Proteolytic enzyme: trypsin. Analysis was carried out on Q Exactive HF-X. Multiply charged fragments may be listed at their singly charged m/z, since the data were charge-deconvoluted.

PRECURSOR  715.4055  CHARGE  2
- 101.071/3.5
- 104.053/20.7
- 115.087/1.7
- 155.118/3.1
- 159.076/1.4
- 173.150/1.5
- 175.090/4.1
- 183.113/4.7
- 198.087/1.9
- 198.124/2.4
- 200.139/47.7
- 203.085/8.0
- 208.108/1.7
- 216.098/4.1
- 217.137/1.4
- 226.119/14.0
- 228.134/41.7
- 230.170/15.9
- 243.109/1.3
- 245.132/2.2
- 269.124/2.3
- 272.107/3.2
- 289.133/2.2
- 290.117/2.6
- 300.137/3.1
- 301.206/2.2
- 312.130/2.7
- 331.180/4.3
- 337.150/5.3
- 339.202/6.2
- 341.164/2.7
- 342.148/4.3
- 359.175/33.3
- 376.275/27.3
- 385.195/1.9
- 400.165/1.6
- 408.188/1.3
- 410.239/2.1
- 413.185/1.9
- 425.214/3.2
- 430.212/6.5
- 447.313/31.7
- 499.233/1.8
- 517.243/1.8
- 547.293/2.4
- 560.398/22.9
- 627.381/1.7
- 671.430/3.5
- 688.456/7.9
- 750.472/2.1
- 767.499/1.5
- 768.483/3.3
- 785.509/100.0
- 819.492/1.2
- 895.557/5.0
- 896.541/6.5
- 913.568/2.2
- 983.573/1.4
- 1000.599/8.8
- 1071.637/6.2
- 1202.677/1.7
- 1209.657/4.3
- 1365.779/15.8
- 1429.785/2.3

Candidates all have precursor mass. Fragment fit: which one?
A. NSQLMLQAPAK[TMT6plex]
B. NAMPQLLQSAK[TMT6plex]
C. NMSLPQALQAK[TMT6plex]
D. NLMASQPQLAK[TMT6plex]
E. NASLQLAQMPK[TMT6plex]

Pick D, NLMASQPQLAK[TMT6plex]. The b and y ion matches total 2 for A, 2 for B, 3 for C, 13 for D and 1 for E.

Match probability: 99%
Assignments:
| m/z | ion |
|---|---|
| 101.071 | imm. Q |
| 104.053 | imm. M |
| 159.076 | int. AS |
| 175.090 | int. MA-28 |
| 198.087 | int. SQ-18 |
| 198.124 | int. QP-28 |
| 200.139 | a2 |
| 203.085 | int. MA |
| 216.098 | int. SQ |
| 217.137 | int. LM-28 |
| 226.119 | int. QP |
| 228.134 | b2 |
| 230.170 | intact tag |
| 245.132 | int. LM |
| 272.107 | int. MAS-18 |
| 290.117 | int. MAS |
| 331.180 | a3 |
| 339.202 | int. PQL |
| 341.164 | b3-18 |
| 342.148 | b3-17 |
| 359.175 | b3 |
| 376.275 | y1 |
| 410.239 | int. PQLA |
| 413.185 | b4-17 |
| 430.212 | b4 |
| 447.313 | y2 |
| 499.233 | b5-18 |
| 517.243 | b5 |
| 560.398 | y3 |
| 671.430 | y4-17 |
| 688.456 | y4 |
| 768.483 | y5-17 |
| 785.509 | y5 |
| 896.541 | y6-17 |
| 913.568 | y6 |
| 983.573 | y7-17 |
| 1000.599 | y7 |
| 1071.637 | y8 |
| 1202.677 | y9 |